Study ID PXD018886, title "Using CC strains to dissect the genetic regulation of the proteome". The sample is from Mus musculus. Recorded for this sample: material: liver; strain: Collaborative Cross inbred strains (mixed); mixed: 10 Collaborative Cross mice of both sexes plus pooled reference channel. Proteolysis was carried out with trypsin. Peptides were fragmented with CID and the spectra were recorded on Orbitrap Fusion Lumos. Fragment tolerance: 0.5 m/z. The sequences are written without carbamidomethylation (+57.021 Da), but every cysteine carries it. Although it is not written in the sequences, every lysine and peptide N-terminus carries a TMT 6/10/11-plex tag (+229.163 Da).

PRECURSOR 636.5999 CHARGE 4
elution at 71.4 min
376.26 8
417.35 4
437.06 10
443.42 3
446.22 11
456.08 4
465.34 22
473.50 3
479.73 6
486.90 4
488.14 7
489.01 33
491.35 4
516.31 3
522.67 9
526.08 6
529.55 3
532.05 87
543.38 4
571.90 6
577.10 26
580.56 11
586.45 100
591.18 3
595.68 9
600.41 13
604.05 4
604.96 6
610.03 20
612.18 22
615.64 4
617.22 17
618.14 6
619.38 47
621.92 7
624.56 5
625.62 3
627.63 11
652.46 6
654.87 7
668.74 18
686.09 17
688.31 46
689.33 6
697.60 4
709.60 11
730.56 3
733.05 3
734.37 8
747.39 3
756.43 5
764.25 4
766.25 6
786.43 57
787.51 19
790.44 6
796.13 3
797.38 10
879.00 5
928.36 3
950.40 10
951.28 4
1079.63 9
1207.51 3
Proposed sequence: AAWGKIGGHGAEYVAEALER (confidence 99%)
Modifications: only the fixed ones
Chemical formula: C109[13C]8H181N29[15N]2O32
Intensity explained: 64%
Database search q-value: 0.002
Protein's organism: Mus musculus
Precursor neutral mass: 2542.370 Da
Ions assigned: 586.45 is b13+++ | 532.05 is b12+++ | 786.43 is y15++ | 619.38 is b14+++ | 688.31 is y6 | 489.01 is b11+++ | 465.34 is b10+++ | 668.74 is b9++ | 617.22 is y5 | 686.09 is b16+++ | 600.41 is b8++ or y5-NH3 | 950.40 is y8 | 797.38 is b12++ | 1079.63 is y9 | 488.14 is y4 | 689.33 is y6 M+1 | 618.14 is y5 M+1 | 879.00 is b13++ | 951.28 is y8 M+1 | 417.35 is y3 | 697.60 is b10++ | 1207.51 is y11 | 733.05 is b11++